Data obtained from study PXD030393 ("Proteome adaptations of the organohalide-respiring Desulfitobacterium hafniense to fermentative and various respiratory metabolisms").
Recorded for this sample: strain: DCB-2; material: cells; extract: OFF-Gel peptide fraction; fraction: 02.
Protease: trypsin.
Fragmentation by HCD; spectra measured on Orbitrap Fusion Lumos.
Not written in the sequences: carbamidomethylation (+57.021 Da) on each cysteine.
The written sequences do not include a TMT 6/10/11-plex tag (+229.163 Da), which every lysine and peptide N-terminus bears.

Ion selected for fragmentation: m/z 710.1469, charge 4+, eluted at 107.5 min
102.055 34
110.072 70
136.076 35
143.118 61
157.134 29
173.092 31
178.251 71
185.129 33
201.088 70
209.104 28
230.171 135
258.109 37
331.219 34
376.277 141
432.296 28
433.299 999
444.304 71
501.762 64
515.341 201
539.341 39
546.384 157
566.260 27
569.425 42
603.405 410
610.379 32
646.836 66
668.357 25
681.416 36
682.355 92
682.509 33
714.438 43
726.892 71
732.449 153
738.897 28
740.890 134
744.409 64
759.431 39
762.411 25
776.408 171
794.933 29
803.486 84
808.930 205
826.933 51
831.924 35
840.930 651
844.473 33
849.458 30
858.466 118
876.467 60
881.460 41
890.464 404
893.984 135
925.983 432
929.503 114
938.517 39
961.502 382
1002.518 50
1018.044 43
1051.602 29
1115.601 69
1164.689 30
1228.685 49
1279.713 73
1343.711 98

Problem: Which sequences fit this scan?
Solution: TIAPM[+15.9949]NEILDHAEVAALAEGIGK
Confidence: very high, 99%

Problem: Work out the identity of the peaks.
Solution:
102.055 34 Imm-E
110.072 70 Imm-H
136.076 35 unknown
143.118 61 unknown
157.134 29 IA-CO internal
173.092 31 AE-CO internal
178.251 71 unknown
185.129 33 IA internal
201.088 70 AE internal
209.104 28 HA internal
230.171 135 tag ion
258.109 37 AEG internal
331.219 34 b1+
376.277 141 y1+
432.296 28 unknown
433.299 999 y2+
444.304 71 b2+
501.762 64 unknown
515.341 201 b3+
539.341 39 unknown
546.384 157 y3+
566.260 27 unknown
569.425 42 unknown
603.405 410 y4+
610.379 32 unknown
646.836 66 unknown
668.357 25 unknown
681.416 36 unknown
682.355 92 unknown
682.509 33 unknown
714.438 43 y5-H2O+
726.892 71 unknown
732.449 153 y5+
738.897 28 unknown
740.890 134 b11++
744.409 64 unknown
759.431 39 b5+
762.411 25 unknown
776.408 171 b12++
794.933 29 unknown
803.486 84 y6+
808.930 205 unknown
826.933 51 unknown
831.924 35 b13-H2O++
840.930 651 b13++
844.473 33 unknown
849.458 30 unknown
858.466 118 unknown
876.467 60 unknown
881.460 41 b14-H2O++
890.464 404 b14++
893.984 135 unknown
925.983 432 b15++
929.503 114 unknown
938.517 39 b7-CH4SO+
961.502 382 b16++
1002.518 50 b7+
1018.044 43 b17++
1051.602 29 b8-CH4SO+
1115.601 69 b8+
1164.689 30 b9-CH4SO+
1228.685 49 b9+
1279.713 73 b10-CH4SO+
1343.711 98 b10+

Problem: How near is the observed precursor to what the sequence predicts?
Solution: From the calculated m/z, 710.1425, an error of +6.1 ppm follows.